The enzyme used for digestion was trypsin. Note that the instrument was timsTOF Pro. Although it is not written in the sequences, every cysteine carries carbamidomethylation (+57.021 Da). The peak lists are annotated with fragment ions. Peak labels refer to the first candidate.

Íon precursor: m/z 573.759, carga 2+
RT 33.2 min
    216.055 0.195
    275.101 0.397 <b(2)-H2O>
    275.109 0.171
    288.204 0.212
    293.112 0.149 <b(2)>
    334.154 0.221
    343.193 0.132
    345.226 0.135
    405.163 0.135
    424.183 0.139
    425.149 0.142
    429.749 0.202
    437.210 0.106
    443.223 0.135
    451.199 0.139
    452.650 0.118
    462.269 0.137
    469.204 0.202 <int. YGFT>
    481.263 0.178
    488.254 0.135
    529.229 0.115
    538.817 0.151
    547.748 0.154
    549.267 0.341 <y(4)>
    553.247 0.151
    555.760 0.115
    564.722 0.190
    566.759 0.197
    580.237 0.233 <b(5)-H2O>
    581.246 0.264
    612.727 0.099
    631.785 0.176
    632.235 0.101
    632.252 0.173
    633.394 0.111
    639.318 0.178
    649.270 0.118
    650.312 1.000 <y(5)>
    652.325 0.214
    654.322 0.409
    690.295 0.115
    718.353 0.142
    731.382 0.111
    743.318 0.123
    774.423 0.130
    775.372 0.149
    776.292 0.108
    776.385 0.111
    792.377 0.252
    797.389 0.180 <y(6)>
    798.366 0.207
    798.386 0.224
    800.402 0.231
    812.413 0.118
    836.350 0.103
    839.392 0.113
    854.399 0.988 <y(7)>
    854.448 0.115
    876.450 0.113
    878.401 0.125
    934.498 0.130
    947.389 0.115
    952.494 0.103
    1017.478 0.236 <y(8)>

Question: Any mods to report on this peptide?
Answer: No, none.

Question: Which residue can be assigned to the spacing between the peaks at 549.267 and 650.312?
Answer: Peak-to-peak difference 101.045; matches threonine (T), residue mass 101.048.

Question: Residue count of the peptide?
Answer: The peptide has 9 residues.

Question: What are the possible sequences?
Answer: EYGFTSWEK
Estimated confidence: very strong

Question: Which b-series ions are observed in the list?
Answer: b2.

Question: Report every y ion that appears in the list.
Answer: y4, y5, y6, y7 and y8.

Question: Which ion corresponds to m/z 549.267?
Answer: The ion y(4) gives the peak at m/z 549.267; it corresponds to the last 4 residues (SWEK), charge 1+.